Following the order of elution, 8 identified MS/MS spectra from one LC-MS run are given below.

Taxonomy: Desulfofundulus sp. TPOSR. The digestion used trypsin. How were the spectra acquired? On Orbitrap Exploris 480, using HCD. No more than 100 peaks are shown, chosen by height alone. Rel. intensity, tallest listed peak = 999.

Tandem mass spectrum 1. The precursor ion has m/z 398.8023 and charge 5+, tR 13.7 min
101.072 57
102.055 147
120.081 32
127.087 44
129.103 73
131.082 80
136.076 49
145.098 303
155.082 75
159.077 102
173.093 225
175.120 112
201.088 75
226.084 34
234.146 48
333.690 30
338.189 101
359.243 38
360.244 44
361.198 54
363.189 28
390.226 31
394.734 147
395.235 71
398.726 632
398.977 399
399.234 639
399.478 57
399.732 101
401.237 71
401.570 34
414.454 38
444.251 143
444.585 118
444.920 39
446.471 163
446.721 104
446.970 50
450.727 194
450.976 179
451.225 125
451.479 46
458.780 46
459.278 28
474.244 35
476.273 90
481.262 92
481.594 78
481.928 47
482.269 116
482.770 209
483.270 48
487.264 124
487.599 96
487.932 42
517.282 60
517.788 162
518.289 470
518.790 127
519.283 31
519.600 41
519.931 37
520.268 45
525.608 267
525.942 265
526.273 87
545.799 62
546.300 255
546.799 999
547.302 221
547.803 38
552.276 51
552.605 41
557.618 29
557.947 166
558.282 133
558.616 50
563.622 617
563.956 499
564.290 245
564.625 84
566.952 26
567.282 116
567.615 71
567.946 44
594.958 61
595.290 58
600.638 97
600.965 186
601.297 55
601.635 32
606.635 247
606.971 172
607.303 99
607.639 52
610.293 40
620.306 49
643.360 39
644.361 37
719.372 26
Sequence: TAENDEEREKLWSARR
Estimated confidence: 0.99
Could also be: none close
Modified residues: none | Mass error: +4.4 ppm | From protein: Glycolate oxidase (SAMN02745219_02946, A0A1M6KQQ4) | Protein positions: 309-324 | Order not shown by the fragments: T1-A2, R8-E9, W12-R15
Fragment matches:
- imm E, 102.055
- a2, 145.098
- b2-H2O, 155.082
- b2, 173.093
- y1, 175.120
- y5(2+), 338.189
- y6(2+), 394.734
- y6(2+) M+1, 395.235
- y9(3+), 401.237
- y9(3+) M+1, 401.570
- y10(3+), 444.251
- y10(3+) M+1, 444.585
- y10(3+) M+2, 444.920
- y7(2+), 458.780
- y7(2+) M+1, 459.278
- y11(3+), 487.264
- y11(3+) M+1, 487.599
- y11(3+) M+2, 487.932
- y12(3+), 525.608
- y12(3+) M+1, 525.942
- y12(3+) M+2, 526.273
- y13(3+), 563.622
- y13(3+) M+1, 563.956
- y13(3+) M+2, 564.290
- y13(3+) M+3, 564.625
- y14(3+), 606.635
- y14(3+) M+1, 606.971
- y14(3+) M+2, 607.303
- y14(3+) M+3, 607.639
Probable second peptide in the scan: KFESAGVIESK (3+), giving y2 234.146, y3 363.189, y4 476.273, b6 620.306, b7 719.372

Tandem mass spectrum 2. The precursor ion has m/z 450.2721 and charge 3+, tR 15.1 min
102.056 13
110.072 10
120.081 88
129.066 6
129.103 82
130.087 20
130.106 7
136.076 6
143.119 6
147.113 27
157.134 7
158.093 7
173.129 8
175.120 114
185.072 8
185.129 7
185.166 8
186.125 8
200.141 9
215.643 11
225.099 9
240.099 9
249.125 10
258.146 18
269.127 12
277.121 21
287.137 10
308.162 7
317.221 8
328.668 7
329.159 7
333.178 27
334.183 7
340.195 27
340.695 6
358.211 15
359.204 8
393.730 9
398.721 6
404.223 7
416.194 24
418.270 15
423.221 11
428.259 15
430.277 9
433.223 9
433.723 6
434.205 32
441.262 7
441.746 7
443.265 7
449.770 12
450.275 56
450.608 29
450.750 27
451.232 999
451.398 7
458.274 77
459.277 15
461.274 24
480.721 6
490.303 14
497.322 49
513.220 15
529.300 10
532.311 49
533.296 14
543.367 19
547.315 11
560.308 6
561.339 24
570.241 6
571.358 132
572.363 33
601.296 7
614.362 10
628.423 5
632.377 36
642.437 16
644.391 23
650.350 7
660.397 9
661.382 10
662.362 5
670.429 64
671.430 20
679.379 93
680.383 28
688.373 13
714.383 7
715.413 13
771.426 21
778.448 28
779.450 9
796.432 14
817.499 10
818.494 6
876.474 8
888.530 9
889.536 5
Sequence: TRTVLVFAKGEK
Estimated confidence: 0.99
Could also be: none close
Modified residues: none | Mass error: +5.2 ppm | Order not shown by the fragments: T1-T3, G10-E11
Fragment matches:
- imm E, 102.056
- imm F, 120.081
- y1-H2O, 129.103
- y1-NH3, 130.087
- y1-H2O M+1, 130.106
- y1, 147.113
- KG internal, 186.125
- AK internal, 200.141
- y2-H2O, 258.146
- y3, 333.178
- y3 M+1, 334.183
- y6(2+), 340.195
- y6(2+) M+1, 340.695
- b3, 359.204
- a4, 430.277
- y4-H2O, 443.265
- b4, 458.274
- b4 M+1, 459.277
- y4, 461.274
- y5, 532.311
- a5, 543.367
- b5, 571.358
- b5 M+1, 572.363
- a6, 642.437
- b6, 670.429
- b6 M+1, 671.430
- y6, 679.379
- y6 M+1, 680.383
- y7, 778.448
- y7 M+1, 779.450
- b7, 817.499
- b8, 888.530
- b8 M+1, 889.536

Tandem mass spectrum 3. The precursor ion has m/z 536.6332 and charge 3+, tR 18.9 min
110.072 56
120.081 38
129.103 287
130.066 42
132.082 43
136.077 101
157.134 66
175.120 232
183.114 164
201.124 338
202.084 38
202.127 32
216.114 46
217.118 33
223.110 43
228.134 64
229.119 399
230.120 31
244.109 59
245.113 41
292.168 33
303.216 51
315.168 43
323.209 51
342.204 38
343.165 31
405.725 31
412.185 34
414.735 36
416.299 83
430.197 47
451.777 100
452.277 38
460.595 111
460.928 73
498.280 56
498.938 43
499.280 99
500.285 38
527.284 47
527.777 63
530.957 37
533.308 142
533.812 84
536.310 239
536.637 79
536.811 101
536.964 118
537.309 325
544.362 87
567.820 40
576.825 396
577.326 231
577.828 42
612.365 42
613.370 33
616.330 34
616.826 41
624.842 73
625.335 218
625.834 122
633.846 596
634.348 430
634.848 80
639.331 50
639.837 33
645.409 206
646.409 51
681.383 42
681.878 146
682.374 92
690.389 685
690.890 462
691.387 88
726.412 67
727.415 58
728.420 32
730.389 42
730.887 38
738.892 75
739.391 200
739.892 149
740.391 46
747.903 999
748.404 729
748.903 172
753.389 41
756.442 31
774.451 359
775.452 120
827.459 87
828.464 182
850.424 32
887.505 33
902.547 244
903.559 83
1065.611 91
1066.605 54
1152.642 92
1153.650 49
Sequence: LDLNSYKETQLKR
Estimated confidence: 0.99
Could also be: none close
Modified residues: none | Mass error: +6.1 ppm | Order not shown by the fragments: none
Fragment matches:
- imm Y, 136.077
- y1, 175.120
- a2, 201.124
- NS internal, 202.084
- a2 M+1, 202.127
- LN internal, 228.134
- b2, 229.119
- b2 M+1, 230.120
- YK internal, 292.168
- y2, 303.216
- LNS internal, 315.168
- y5(2+), 323.209
- b3, 342.204
- DLN internal, 343.165
- y3, 416.299
- DLNS internal, 430.197
- y7(2+), 451.777
- y7(2+) M+1, 452.277
- y11(3+), 460.595
- y11(3+) M+1, 460.928
- y12(3+), 498.938
- precursor-NH3(3+), 530.957
- y8(2+), 533.308
- y8(2+) M+1, 533.812
- y4, 544.362
- y9-H2O(2+), 567.820
- y9(2+), 576.825
- y9(2+) M+1, 577.326
- y9(2+) M+2, 577.828
- y10-H2O(2+), 624.842
- y10-NH3(2+), 625.335
- y10-NH3(2+) M+1, 625.834
- y10(2+), 633.846
- y10(2+) M+1, 634.348
- y10(2+) M+2, 634.848
- y5, 645.409
- y5 M+1, 646.409
- y11-H2O(2+), 681.383
- y11-NH3(2+), 681.878
- y11-NH3(2+) M+1, 682.374
- y11(2+), 690.389
- y11(2+) M+1, 690.890
- y11(2+) M+2, 691.387
- y12-H2O(2+), 738.892
- y12-NH3(2+), 739.391
- y12-NH3(2+) M+1, 739.892
- y12-NH3(2+) M+2, 740.391
- y12(2+), 747.903
- y12(2+) M+1, 748.404
- y12(2+) M+2, 748.903
- y6-H2O, 756.442
- y6, 774.451
- y6 M+1, 775.452
- y7, 902.547
- y8, 1065.611
- y8 M+1, 1066.605
- y9, 1152.642
- y9 M+1, 1153.650

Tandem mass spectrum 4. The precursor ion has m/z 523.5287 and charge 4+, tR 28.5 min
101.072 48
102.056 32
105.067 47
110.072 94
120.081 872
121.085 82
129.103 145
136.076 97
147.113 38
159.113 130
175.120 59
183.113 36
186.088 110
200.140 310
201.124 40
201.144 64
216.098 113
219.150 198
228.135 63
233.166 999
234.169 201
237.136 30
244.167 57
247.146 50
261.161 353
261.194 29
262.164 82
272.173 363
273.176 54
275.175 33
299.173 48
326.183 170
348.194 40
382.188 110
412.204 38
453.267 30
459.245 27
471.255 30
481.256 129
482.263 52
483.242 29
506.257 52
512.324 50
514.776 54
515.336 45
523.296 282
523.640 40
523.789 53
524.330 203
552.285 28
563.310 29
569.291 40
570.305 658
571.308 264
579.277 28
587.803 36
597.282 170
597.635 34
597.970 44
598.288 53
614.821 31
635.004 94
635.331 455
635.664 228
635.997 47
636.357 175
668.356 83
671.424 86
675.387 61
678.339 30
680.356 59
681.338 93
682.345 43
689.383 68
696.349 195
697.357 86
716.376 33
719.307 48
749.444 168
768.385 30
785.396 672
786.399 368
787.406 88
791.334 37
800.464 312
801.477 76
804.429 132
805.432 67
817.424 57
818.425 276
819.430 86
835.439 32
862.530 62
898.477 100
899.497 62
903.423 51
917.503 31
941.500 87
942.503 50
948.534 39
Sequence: IREIYELAIAKGMESDPR
Estimated confidence: 0.90
Could also be: none close
Modified residues: none | Mass error: +1.3 ppm | From protein: Putative GTP cyclohydrolase 1 type 2, NIF3 family (SAMN02745219_01371, A0A1M6F5F7) | Protein positions: 3-20 | Order not shown by the fragments: I1-I4, I9-K11, M13-D16
Fragment matches:
- imm E, 102.056
- imm Y, 136.076
- y1, 175.120
- y2, 272.173
- y2 M+1, 273.176
- b12(3+), 453.267
- b4, 512.324
- y10(2+), 552.285
- y11-NH3(2+), 579.277
- y11(2+), 587.803
- y12-H2O(2+), 635.331
- b5, 675.387
- y7, 791.334
- b6, 804.429
- b6 M+1, 805.432
- b7-H2O, 899.497
- b7, 917.503

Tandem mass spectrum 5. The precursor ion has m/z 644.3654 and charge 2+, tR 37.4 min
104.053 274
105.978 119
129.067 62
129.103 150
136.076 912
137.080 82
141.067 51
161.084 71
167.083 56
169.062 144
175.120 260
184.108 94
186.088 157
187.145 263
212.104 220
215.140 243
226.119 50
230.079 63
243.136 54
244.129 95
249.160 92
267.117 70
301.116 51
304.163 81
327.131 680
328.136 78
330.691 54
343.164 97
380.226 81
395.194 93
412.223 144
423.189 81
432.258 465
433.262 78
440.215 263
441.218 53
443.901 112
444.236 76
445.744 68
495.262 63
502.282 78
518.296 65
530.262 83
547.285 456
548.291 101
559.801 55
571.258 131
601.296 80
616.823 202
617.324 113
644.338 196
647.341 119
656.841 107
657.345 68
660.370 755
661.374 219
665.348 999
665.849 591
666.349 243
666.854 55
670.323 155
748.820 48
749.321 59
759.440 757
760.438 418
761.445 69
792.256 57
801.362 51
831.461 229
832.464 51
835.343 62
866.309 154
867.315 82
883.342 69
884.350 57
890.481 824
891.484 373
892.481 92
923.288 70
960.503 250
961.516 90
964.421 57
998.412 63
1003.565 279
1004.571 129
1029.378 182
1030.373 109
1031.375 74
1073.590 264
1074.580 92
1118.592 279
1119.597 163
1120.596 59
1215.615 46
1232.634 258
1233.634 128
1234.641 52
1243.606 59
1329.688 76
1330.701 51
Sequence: TLLEALEITER
Estimated confidence: 0.90
Could also be: none close
Modified residues: none | Mass error: +6.3 ppm | From protein: Formiminotetrahydrofolate cyclodeaminase (SAMN02745219_02209, A0A1M6I5P9) | Protein positions: 126-136 | Order not shown by the fragments: T1-L2, A5-L6, I8-T9
Fragment matches:
- y1, 175.120
- a2, 187.145
- b2, 215.140
- y2, 304.163
- y4, 518.296
- y5, 647.341
- y7, 831.461
- y7 M+1, 832.464
- y8, 960.503
- y9, 1073.590

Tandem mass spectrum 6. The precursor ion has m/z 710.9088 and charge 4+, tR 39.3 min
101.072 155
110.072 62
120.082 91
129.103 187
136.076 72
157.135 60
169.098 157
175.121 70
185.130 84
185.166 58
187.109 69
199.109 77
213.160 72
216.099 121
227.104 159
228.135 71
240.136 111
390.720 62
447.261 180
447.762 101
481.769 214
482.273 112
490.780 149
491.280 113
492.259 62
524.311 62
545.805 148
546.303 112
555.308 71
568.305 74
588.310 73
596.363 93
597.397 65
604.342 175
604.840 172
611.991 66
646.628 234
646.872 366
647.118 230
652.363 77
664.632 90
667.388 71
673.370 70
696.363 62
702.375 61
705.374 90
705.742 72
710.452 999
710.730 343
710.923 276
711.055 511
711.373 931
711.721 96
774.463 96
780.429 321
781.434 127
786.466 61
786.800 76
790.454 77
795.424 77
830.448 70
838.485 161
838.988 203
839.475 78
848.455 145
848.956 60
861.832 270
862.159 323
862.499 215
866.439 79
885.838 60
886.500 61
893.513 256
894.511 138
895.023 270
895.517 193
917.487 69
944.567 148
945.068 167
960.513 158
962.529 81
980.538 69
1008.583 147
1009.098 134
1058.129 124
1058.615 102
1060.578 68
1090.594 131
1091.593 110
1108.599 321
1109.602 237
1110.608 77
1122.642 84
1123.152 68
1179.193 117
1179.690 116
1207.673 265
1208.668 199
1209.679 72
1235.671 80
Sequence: VSAPELEVQVLEVSRPVEGIIVHRGK
Estimated confidence: 0.90
Could also be: none close
Modified residues: none | Mass error: +5.0 ppm | From protein: Alanine--tRNA ligase (alaS, A0A1M6ID53) | Protein positions: 511-536 | Order not shown by the fragments: V1-S2, P4-E5, V8-Q9, E12-V17, E18-I21, V22-K26
Fragment matches:
- imm Q, 101.072
- imm H, 110.072
- y1-H2O, 129.103
- b2-H2O, 169.098
- b2, 187.109
- b3-H2O, 240.136
- RPVE internal, 482.273
- y5, 596.363
- PELEVQ internal, 696.363
- y19(3+), 705.742
- y21(3+), 786.466
- y21(3+) M+1, 786.800
- y15(2+), 838.485
- y15(2+) M+1, 838.988
- y23(3+), 861.832
- y23(3+) M+1, 862.159
- y23(3+) M+2, 862.499
- y16-NH3(2+), 886.500
- y16(2+), 895.023
- y16(2+) M+1, 895.517
- y17(2+), 944.567
- y17(2+) M+1, 945.068
- y9, 1008.583
- y19(2+), 1058.129
- y20(2+), 1122.642
- y20(2+) M+1, 1123.152
- y21(2+), 1179.193
- y21(2+) M+1, 1179.690

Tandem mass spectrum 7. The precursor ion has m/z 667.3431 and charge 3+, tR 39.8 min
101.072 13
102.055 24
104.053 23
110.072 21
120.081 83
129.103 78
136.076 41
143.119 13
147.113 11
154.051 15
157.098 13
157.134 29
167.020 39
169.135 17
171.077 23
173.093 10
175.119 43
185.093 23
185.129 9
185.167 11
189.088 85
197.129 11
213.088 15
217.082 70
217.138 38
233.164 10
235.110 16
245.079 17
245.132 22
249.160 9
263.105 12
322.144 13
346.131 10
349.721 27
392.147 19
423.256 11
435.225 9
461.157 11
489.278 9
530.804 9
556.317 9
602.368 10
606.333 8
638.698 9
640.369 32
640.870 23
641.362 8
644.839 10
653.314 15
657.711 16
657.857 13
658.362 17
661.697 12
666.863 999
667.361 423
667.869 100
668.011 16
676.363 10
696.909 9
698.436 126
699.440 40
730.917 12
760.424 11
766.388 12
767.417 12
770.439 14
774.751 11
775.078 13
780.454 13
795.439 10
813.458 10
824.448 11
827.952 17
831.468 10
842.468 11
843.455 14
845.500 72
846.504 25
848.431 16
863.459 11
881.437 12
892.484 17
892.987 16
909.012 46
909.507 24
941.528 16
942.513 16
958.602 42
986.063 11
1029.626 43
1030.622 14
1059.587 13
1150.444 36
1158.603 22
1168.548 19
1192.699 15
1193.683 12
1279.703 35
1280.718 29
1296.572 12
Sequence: SEEDFISYALFPQVAKR
Estimated confidence: 0.99
Could also be: none close
Modified residues: none | Mass error: +1.2 ppm | From protein: Oxaloacetate decarboxylase, alpha subunit (SAMN02745219_01775, A0A1M6GL86) | Protein positions: 419-435 | Order not shown by the fragments: S1-E2, P12-K16
Fragment matches:
- imm Q, 101.072
- imm E, 102.055
- imm F, 120.081
- imm Y, 136.076
- AL-CO internal, 157.134
- y1, 175.119
- AL internal, 185.129
- a2, 189.088
- b2, 217.082
- YA internal, 235.110
- ED internal, 245.079
- FP internal, 245.132
- DF internal, 263.105
- SYA internal, 322.144
- b3, 346.131
- y6(2+), 349.721
- EDF internal, 392.147
- y7(2+), 423.256
- ISYA internal, 435.225
- b4, 461.157
- y11(2+), 640.369
- y11(2+) M+1, 640.870
- y12(2+), 696.909
- y6, 698.436
- y6 M+1, 699.440
- y13(2+), 770.439
- y14(2+), 827.952
- y7, 845.500
- y7 M+1, 846.504
- y15(2+), 892.484
- y15(2+) M+1, 892.987
- y8, 958.602
- y9, 1029.626
- y9 M+1, 1030.622
- y10, 1192.699
- y11, 1279.703

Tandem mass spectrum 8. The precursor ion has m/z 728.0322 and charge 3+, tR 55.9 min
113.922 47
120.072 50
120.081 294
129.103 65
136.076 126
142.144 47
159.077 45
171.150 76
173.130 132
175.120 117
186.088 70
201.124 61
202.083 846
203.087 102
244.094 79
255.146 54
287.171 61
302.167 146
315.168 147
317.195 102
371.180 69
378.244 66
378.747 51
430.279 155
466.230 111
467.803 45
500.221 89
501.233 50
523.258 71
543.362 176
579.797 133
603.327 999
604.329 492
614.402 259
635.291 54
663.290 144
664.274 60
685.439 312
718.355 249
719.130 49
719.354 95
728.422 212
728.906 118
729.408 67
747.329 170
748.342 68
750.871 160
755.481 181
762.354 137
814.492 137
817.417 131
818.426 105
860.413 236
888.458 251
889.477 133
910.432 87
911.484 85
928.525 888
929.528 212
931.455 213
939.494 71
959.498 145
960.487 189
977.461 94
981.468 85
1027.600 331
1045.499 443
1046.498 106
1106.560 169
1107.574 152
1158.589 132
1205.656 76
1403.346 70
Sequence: SNIPAMAEYVFAAVDPSFPR
Estimated confidence: 0.90
Could also be: none close
Modified residues: none | Mass error: +8.4 ppm | From protein: Aconitase (SAMN02745219_01632, A0A1M6G4Z4) | Protein positions: 494-513 | Order not shown by the fragments: S1-N2, P4-V10, P16-P19
Fragment matches:
- imm F, 120.081
- imm Y, 136.076
- y1, 175.120
- b2, 202.083
- b2 M+1, 203.087
- y2-NH3, 255.146
- a3, 287.171
- y5(2+), 302.167
- b3, 315.168
- b5-NH3, 466.230
- PAMAE internal, 500.221
- y5, 603.327
- y5 M+1, 604.329
- y6, 718.355
- y6 M+1, 719.354
- y7, 817.417
- y7 M+1, 818.426
- y8, 888.458
- y9, 959.498
- y10, 1106.560